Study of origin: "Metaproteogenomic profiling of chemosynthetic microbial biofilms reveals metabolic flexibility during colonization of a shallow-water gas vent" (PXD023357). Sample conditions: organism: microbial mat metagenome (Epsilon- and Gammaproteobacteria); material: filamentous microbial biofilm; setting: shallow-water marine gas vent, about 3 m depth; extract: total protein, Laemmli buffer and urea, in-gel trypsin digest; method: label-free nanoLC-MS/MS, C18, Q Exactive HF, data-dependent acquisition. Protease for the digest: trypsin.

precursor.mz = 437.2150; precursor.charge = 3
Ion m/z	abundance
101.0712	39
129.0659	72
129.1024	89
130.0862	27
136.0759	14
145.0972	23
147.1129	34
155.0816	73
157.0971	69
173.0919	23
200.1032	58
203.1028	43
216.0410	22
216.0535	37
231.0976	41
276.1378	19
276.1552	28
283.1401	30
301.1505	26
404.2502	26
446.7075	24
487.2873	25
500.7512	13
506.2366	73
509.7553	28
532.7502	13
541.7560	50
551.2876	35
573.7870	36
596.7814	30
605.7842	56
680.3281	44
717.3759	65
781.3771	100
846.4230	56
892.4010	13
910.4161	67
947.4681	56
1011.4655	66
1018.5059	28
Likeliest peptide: VGAATETEM(+15.99)KEK, probability 0.99
Modified residues: oxidation on M9
Error: +0.0 ppm
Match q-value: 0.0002
Neutral mass: 1308.623 Da
Peak annotations:
mz,ion
101.0712,int GA-CO
129.0659,int GA
129.1024,a2
130.0862,y1-NH3
145.0972,int AT-CO
147.1129,y1
155.0816,int AT-H2O
157.0971,b2
173.0919,int AT
200.1032,int GAA
203.1028,int TE-CO
231.0976,int TE
276.1378,int M(+15.99)K
276.1552,y2
301.1505,int GAAT
404.2502,y3
446.7075,y7-H2O(2+)
487.2873,y4-CH4SO
506.2366,y8(2+)
509.7553,y9-CH4SO(2+)
532.7502,y9-H2O(2+)
541.7560,y9(2+)
551.2876,y4
573.7870,y11-CH4SO(2+)
596.7814,y11-H2O(2+)
605.7842,y11(2+)
680.3281,y5
717.3759,y6-CH4SO
781.3771,y6
846.4230,y7-CH4SO
892.4010,y7-H2O
910.4161,y7
947.4681,y8-CH4SO
1011.4655,y8
1018.5059,y9-CH4SO